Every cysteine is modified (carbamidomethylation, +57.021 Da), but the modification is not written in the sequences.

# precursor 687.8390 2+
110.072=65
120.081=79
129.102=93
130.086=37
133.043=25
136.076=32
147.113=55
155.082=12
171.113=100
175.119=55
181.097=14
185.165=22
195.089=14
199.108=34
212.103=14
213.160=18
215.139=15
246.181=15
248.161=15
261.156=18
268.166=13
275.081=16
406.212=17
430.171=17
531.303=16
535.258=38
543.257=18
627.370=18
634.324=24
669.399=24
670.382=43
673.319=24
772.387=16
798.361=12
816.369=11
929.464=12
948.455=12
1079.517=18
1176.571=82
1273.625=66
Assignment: TPPNW(+31.99)LVECVK
Probability: 0.90
Molecular formula: C61H95N15O19S | Calculated monoisotopic mass: 1373.6649 Da | Share of listed intensity explained: 60% | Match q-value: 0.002 | Residues whose order the peaks leave open: N4-L6
Peak labels:
147.11	y1
246.18	y2
406.21	y3
535.26	y4
634.32	y5
1079.52	y8
1176.57	y9
1273.63	y10
199.11	b2
129.10	y1-H2O
130.09	y1-NH3
948.46	y7-NH3
181.10	b2-H2O
171.11	a2
268.17	a3
185.17	int(LV-CO)
212.10	int(PN)
213.16	int(LV)
430.17	int(PNW(+31.99))
543.26	int(PNW(+31.99)L)
133.04	immonium C(cam)

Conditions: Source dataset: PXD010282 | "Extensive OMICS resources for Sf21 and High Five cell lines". Species listed for the study: Spodoptera frugiperda and Trichoplusia ni. Sample conditions: strain: Sf21; material: cells; extract: tryptic peptides, high pH reversed-phase prefractionated; method: MaxQuant Andromeda peak list, HCD FTMS. Digested with trypsin. Multiply charged fragments may be listed at their singly charged m/z, since the data were charge-deconvoluted.